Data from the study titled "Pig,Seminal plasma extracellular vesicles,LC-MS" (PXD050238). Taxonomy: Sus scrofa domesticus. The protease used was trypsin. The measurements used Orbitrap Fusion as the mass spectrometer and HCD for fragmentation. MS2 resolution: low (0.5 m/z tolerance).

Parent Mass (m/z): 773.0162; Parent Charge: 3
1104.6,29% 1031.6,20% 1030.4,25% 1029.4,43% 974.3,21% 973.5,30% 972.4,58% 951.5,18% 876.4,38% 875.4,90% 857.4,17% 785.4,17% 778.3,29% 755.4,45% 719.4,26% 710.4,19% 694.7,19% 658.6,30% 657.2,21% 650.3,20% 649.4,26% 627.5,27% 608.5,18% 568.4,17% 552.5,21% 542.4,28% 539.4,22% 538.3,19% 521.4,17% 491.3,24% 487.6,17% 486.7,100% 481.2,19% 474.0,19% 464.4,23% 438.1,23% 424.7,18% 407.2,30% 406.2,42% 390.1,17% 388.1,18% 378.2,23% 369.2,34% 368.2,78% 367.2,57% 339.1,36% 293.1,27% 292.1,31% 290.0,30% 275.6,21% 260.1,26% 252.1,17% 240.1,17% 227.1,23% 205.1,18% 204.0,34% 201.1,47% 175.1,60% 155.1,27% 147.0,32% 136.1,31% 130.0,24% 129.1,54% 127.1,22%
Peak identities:
  175.1 y1
  290.0 y2
  649.4 y5
  778.3 y6
  972.4 y8
  1029.4 y9
  367.2 b4-18
  201.1 a2
  857.4 b8-18 or y7-18
  875.4 y7 or b8
  973.5 y8 isotope
  1030.4 y9 isotope
Shortlist:
- EVGVTNM[+15.9949]QLGDQGPPEETEDR (confidence 0.99)
Elemental formula: C93H149N27O40S
Monoisotopic mass: 2316.0176 Da
Precursor error: +4.0 ppm
Matched intensity: 27%
Backbone bonds with an ion: 6 of 20
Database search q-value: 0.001
Protein's organism: Sus scrofa
Precursor neutral mass: 2316.027 Da
Residues the ladder does not order: E1-Q12, E17-E19